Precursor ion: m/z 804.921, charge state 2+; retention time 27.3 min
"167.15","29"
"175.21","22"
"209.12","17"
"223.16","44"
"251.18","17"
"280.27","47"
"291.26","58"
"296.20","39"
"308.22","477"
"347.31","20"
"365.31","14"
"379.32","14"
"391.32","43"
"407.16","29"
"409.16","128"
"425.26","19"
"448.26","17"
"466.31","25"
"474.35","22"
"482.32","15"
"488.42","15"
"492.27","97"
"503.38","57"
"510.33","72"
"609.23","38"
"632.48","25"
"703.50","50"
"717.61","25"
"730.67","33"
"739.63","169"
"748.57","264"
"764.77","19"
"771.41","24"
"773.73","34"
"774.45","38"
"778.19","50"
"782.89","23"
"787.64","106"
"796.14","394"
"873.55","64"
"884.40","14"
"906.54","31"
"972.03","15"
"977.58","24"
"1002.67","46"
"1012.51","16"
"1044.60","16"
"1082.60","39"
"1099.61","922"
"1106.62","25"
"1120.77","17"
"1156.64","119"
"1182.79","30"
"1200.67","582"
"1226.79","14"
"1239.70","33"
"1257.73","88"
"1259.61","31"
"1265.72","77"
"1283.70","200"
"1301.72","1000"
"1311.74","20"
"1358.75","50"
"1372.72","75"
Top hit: LH[+57.0215]TTPEAVAELNTR [moderate]
Measured neutral mass: 1607.827 Da
Fragment assignments: [(175.21, "y1"), (280.27, "a2"), (308.22, "b2"), (391.32, "b3-H2O"), (409.16, "b3"), (492.27, "b4-H2O"), (503.38, "y4"), (510.33, "b4"), (632.48, "y5"), (703.50, "y6"), (739.63, "y13-H2O 2+"), (748.57, "y13 2+"), (796.14, "prec-H2O 2+"), (873.55, "y8"), (906.54, "b8"), (977.58, "b9"), (1002.67, "y9"), (1082.60, "y10-NH3"), (1099.61, "y10"), (1106.62, "b10"), (1182.79, "y11-H2O"), (1200.67, "y11"), (1283.70, "y12-H2O"), (1301.72, "y12")]

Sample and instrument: The sample: run type: fraction series; organism: Candidatus Nanohaloarchaeum antarcticus with Halorubrum lacusprofundi (enrichment co-culture); material: cells (whole cell protein extract); extract: SDS-PAGE gel slice, in-gel trypsin digest; fraction: gel slice below 52 kDa. Cleaved with trypsin. Instrument for these spectra: Orbitrap Fusion Lumos. Fragment masses are of low resolution, good to about 0.5 m/z.